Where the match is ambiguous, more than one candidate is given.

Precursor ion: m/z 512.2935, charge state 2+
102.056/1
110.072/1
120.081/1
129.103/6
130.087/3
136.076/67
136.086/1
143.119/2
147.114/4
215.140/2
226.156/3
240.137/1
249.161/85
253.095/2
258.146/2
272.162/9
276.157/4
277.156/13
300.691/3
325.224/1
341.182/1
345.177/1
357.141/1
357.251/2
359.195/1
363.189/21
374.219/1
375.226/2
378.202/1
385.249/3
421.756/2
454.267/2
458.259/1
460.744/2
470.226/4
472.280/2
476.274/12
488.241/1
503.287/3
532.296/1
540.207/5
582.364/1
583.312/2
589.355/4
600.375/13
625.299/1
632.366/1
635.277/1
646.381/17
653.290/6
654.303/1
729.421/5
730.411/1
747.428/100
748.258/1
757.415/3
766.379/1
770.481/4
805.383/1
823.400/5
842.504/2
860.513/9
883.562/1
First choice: YITGIISEK (confidence 0.99)
Elemental formula: C47H78N10O15
Calculated mass: 1022.5648 Da
Precursor mass error: +7.5 ppm
Intensity explained: 82%
Bonds covered: 8 of 8
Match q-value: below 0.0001
Source protein: Methylthioribose-1-phosphate isomerase (mtnA, A0A8S0X6P2)
Residues: 319-327
Organism: Acididesulfobacillus acetoxydans
Fragment ions:
- E immonium, 102.056
- y1-H2O, 129.103
- y1-NH3, 130.087
- Y immonium, 136.076
- y1, 147.114
- IT internal, 215.140
- a2, 249.161
- y2-H2O, 258.146
- ITG internal, 272.162
- y2, 276.157
- b2, 277.156
- y3-H2O, 345.177
- y3, 363.189
- y7^2+, 374.219
- b3, 378.202
- ITGI internal, 385.249
- y8-H2O^2+, 421.756
- y4-H2O, 458.259
- y4, 476.274
- parent-H2O^2+, 503.287
- y5, 589.355
- y6, 646.381
- y7-H2O, 729.421
- b7-H2O, 730.411
- y7, 747.428
- y8-H2O, 842.504
- y8, 860.513
Probably co-isolated: DHSAELLGIPKVEK, 3+, precursor 512.62. Ions: b2 253.095, y3 375.226, b5 540.207, y5 600.375, b6 653.290, b7 766.379, y7 770.481, b8 823.400, y8 883.562

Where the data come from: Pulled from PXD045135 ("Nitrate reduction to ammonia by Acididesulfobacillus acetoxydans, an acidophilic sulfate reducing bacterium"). The sample was prepared from Acididesulfobacillus acetoxydans. The sample: strain: DSM 29876; material: cells; medium: anoxic basal medium with glycerol and yeast extract; time: mid-exponential phase; treatment: nitrate as electron acceptor (20 mM nitrate). Digestion protease: trypsin. Acquisition: HCD on Orbitrap Exploris 480.